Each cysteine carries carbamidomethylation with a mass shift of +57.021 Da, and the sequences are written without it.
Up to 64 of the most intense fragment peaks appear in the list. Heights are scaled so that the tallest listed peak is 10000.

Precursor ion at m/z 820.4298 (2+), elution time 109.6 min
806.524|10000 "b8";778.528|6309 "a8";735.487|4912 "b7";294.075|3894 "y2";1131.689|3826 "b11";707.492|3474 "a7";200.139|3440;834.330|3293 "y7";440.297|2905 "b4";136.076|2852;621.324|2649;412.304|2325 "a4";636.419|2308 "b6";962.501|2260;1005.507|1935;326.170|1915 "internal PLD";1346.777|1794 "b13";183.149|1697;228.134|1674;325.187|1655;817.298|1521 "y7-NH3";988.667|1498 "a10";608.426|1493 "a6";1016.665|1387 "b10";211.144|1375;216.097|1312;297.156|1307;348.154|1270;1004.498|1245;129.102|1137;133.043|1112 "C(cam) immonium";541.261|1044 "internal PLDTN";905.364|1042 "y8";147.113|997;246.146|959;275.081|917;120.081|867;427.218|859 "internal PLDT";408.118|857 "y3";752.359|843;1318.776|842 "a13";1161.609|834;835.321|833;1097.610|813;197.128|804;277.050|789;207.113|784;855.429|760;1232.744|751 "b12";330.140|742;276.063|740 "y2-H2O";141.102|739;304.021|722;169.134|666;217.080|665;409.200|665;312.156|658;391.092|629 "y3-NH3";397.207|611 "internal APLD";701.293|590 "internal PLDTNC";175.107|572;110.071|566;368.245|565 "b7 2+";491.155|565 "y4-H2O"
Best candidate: RLGIPVVAPLDTNCD
Posterior probability: 0.99
Modifications: only the fixed ones; Theoretical neutral mass: 1638.8399 Da; Error: +3.1 ppm; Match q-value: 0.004; Protein: Small ribosomal subunit protein uS2 (rpsB, A0AAI8QG63); Measured neutral mass: 1638.845 Da

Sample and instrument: Species sampled: Helicobacter cinaedi CCUG 18818 = ATCC BAA-847. Experimental condition: strain: ATCC BAA-847. Cleavage enzyme: trypsin. Instrument of acquisition: Q Exactive HF.